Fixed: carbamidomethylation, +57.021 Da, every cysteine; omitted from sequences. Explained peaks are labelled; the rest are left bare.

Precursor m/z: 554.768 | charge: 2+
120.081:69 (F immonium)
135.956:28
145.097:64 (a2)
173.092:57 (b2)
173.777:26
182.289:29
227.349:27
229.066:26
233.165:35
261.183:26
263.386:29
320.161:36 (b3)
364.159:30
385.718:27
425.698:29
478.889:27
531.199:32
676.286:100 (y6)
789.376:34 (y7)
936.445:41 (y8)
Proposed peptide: TAFIDENNGK
Confidence: strong
Next best: none in contention
Modified residues: none
Molecular formula: C47H73N13O18
Calculated mass: 1107.5197 Da
Explained intensity: 52%
Cleavages seen: 3 of 9
Stretches of unproven order: T1-A2, D5-K10

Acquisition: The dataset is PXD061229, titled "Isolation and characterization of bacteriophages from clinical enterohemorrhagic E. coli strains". Conditions of this sample: organism: Escherichia phage; strain: phi346; material: CsCl-purified phage particles; shiga toxin gene: stx2a present. Peptides were produced with trypsin as the protease. Instrument: Orbitrap Fusion Lumos, HCD.